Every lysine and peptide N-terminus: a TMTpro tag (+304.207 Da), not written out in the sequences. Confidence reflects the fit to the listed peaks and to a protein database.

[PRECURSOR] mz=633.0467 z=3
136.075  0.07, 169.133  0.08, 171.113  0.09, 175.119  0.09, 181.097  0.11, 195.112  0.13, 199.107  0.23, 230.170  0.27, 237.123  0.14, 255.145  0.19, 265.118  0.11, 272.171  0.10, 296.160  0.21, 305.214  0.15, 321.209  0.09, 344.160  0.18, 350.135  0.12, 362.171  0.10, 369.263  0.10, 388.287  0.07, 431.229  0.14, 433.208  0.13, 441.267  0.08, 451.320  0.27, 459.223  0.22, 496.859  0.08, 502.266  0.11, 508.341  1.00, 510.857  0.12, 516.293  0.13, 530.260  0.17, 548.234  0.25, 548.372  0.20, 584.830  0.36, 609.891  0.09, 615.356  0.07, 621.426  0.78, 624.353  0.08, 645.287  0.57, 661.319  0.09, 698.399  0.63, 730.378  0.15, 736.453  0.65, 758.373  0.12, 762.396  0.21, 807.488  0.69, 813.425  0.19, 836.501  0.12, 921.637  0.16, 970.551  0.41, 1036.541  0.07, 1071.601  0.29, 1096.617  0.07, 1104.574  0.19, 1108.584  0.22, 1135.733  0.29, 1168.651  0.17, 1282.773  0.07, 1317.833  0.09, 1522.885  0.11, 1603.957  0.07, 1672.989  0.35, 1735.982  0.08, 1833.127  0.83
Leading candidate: KLAVN(deam)M(ox)VPFPR
Posterior probability: 90%
Could also be: none in contention
PTMs: deamidation on N5 and oxidation on M6; Molecular formula: C75[13C]14H147N17[15N]4O21S; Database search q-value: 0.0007; Precursor neutral mass: 1896.118 Da; Order not fixed by the main ion series: L2-A3, P8-F9
Ions assigned: 175.119 -> y1, 255.145 -> y2-NH3, 272.171 -> y2, 305.214 -> whole tag, 369.263 -> b1++, 510.857 -> b4++, 516.293 -> y4, 615.356 -> y5, 698.399 -> y6-CH4SO, 762.396 -> y6, 813.425 -> y7-CH4SO, 921.637 -> b3, 1096.617 -> y10-CH4SO, 1135.733 -> b5, 1282.773 -> b6, 1317.833 -> b7-CH4SO

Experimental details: Sample: Mus musculus. Recorded for this sample: strain: C57BL/6J; genotype: wild type; mixed in run: ages 6, 15, 24 and 30 months. Proteolysis: trypsin. Note that the instrument was Orbitrap Fusion Lumos.